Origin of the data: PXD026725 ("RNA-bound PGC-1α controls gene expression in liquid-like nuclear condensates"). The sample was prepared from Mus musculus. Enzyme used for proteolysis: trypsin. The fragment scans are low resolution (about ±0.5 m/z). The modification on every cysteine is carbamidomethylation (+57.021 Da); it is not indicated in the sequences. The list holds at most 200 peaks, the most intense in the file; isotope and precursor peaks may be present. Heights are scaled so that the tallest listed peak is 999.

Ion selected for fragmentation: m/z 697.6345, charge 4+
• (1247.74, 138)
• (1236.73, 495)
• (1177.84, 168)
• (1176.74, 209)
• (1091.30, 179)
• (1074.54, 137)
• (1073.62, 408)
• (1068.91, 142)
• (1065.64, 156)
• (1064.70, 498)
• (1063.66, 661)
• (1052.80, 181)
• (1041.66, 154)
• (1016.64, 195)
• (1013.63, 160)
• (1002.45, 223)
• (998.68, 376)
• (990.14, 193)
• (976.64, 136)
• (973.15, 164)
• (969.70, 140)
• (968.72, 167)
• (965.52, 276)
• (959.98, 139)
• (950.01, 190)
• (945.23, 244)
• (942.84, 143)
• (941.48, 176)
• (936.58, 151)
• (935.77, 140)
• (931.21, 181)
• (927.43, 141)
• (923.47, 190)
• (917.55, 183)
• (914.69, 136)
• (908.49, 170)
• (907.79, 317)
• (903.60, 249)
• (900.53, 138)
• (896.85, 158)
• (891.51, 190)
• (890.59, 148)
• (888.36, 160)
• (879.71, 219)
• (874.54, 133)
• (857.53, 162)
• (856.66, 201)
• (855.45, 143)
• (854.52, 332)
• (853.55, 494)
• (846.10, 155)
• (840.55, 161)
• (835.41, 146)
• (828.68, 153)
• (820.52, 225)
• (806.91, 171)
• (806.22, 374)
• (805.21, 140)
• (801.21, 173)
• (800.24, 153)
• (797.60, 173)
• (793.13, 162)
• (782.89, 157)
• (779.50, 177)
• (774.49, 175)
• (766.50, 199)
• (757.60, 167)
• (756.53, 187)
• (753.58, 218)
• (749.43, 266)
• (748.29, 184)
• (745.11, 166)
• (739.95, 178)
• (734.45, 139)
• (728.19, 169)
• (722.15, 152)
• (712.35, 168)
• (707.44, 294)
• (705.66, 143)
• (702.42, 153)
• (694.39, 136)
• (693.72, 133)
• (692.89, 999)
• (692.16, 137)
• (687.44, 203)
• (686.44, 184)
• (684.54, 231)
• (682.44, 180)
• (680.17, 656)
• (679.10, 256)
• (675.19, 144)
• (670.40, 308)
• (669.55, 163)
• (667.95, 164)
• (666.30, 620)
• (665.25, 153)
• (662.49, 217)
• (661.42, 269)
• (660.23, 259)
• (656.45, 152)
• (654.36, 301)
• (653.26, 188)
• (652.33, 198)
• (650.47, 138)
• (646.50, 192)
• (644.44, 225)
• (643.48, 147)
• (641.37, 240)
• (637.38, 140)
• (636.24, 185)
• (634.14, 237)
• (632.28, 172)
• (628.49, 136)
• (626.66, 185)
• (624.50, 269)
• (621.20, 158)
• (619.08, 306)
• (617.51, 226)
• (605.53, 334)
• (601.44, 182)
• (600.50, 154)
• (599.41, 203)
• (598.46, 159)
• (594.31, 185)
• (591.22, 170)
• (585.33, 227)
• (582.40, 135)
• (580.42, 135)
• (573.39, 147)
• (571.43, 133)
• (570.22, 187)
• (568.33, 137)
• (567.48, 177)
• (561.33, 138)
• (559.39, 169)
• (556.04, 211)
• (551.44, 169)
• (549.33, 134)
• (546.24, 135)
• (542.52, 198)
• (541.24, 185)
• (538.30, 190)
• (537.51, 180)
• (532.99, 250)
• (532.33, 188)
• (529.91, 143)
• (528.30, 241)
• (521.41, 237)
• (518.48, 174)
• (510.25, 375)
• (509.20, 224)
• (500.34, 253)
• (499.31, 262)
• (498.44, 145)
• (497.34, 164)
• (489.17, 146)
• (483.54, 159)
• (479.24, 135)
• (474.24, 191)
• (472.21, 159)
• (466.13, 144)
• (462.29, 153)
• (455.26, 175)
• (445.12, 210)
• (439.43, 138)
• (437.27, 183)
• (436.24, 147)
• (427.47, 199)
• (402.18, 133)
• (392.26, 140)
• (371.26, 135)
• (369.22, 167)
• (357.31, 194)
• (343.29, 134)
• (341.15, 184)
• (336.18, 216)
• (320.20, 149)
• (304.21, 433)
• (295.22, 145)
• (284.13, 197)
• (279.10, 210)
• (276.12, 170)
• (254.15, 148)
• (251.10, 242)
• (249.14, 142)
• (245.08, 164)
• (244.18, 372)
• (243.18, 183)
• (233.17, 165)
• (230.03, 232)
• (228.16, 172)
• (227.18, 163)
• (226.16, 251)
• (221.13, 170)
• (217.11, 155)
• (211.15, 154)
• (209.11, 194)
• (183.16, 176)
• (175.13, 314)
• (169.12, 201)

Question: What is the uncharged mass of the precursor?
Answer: 2786.509 Da, the result of (m/z minus 1.00728) times 4.

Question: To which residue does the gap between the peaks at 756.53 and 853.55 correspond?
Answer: That is a gap of 97.02, so it matches proline (P) (residue mass 97.05).

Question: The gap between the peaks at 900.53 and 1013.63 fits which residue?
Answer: The interval measures 113.10 and matches leucine or isoleucine (L/I), residue mass 113.08.

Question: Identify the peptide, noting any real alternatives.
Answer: VNKDNLTDLYVQHAIPLPQRDLPK
Reliability: very strong

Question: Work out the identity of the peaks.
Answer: 244.18: y2 +PK, 357.31: y3 +L, 472.21: y4 +D, 628.49: y5 +R, 756.53: y6 +Q, 853.55: y7 +P, 1063.66: y9 +PL, 1247.74: y11 +AI, 692.89: y12^2+ +H, 1052.80: y18^2+, 900.53: b8, 1013.63: b9 +L, 666.30: b6-18, 806.22: b14^2+ or y14^2+, 1176.74: y10 or b10, 854.52: y7 M+1, 1064.70: y9 M+1

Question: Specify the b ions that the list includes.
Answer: b8 and b9.

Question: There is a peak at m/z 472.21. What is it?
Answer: Ion y4 is the peak at m/z 472.21: the last 4 residues (DLPK), charge 1+.

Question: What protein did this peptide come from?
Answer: Ashwin (Q922M7), residues 44 to 67.

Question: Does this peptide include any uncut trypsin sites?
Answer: Cleavage was missed after K3 and R20, for a total of 2.